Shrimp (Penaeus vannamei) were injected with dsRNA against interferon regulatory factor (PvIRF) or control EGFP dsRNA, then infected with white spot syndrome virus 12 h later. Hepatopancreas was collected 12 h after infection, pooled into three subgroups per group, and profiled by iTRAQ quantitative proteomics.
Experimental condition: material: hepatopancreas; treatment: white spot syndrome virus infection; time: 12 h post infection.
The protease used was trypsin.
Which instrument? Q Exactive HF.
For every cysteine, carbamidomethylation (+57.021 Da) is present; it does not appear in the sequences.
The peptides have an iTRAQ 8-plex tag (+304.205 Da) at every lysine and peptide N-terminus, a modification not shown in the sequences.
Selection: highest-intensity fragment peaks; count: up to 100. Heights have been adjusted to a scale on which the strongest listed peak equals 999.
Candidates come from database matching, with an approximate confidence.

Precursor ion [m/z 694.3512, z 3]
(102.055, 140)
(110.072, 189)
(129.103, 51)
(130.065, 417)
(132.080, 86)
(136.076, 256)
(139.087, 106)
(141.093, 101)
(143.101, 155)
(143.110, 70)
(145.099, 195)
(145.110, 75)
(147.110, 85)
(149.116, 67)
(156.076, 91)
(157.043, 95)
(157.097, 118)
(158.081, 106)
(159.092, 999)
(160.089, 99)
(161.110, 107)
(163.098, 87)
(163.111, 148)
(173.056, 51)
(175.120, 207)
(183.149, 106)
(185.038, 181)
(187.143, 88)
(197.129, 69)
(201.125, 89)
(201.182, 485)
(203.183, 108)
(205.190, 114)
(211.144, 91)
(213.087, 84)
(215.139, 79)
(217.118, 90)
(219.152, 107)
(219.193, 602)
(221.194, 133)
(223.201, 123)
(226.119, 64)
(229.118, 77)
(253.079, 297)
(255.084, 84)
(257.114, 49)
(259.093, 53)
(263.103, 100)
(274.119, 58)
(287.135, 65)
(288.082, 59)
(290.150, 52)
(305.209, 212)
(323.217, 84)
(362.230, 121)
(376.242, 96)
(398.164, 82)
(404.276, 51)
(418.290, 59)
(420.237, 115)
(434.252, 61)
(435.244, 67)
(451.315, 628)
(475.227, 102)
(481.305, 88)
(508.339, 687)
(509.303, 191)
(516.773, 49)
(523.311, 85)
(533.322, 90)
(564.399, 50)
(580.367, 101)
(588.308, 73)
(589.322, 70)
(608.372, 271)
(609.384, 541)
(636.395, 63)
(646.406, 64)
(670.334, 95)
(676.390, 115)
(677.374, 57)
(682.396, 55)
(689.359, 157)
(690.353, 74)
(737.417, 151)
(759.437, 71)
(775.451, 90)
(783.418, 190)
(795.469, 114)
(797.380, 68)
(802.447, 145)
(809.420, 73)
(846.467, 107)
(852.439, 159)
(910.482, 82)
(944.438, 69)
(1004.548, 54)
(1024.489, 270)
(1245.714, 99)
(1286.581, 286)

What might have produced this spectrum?
1. GFVEDGDFDWTGK, near certain

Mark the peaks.
451.315 = y_1 +K; 508.339 = y_2 +G; 609.384 = y_3 +T; 795.469 = y_4 +W; 910.482 = y_5 +D; 362.230 = b_1 +G; 509.303 = b_2 +F; 608.372 = b_3 +V; 737.417 = b_4 +E; 852.439 = b_5 +D; 1024.489 = b_7 +GD; 1286.581 = b_9 +FD; 481.305 = a_2; 580.367 = a_3; 288.082 = DGD internal; 102.055 = Imm-E; 159.092 = Imm-W; 305.209 = tag ion

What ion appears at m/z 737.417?
You are looking at b_4 at m/z 737.417, which corresponds to the first 4 residues (GFVE), charge 1+.

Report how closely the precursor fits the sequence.
We calculate m/z 694.3527, so the error is -2.2 ppm.

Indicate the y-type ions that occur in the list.
y1, y2, y3, y4 and y5.